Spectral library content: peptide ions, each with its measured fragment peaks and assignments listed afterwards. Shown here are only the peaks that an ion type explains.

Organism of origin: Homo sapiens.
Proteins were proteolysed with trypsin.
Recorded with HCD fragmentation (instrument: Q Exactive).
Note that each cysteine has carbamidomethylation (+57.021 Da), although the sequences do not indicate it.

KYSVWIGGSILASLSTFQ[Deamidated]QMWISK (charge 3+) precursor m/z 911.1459
1528.771   8 [y13 iso1]
1527.756   8 [y13]
1456.722   34 [y12]
1362.740   23 [b13]
1344.721   30 [b13-H2O]
1275.711   23 [b12]
1256.605   81 [y10]
1238.603   8 [y10-H2O]
1204.671   37 [b11]
1169.568   43 [y9]
1168.617   8 [y21-NH3²⁺]
1091.592   86 [b10]
1073.578   29 [b10-H2O]
1068.524   48 [y8]
978.507   51 [b9]
961.485   8 [b9-NH3]
960.497   32 [b9-H2O]
921.451   61 [y7]
792.408   32 [y6]
777.433   46 [b6]
664.350   54 [b5]
533.311   69 [y4]
478.264   20 [b4]
405.179   9 [int. FQ[Deamidated]Q]
389.147   7 [int. Q[Deamidated]QM]
347.230   57 [y3]
315.168   9 [int. IGGS]
300.171   8 [int. WI]
277.120   21 [int. FQ[Deamidated]]
272.176   24 [int. WI-CO]
258.109   16 [int. Q[Deamidated]Q]
249.124   18 [int. TF]
234.146   99 [y2]
227.177   8 [int. IL]
221.129   14 [int. TF-CO]
216.135   13 [y2-H2O]
201.124   51 [int. SI]
199.181   14 [int. IL-CO]
183.114   8 [int. SI-H2O]
173.129   52 [int. SI-CO]
171.113   8 [int. IG]
159.092   100 [Imm-W]
159.078   8 [int. AS]
147.113   30 [y1]
136.076   76 [Imm-Y]
130.087   17 [y1-NH3]
129.103   97 [y1-H2O]
Assignment confidence: fairly high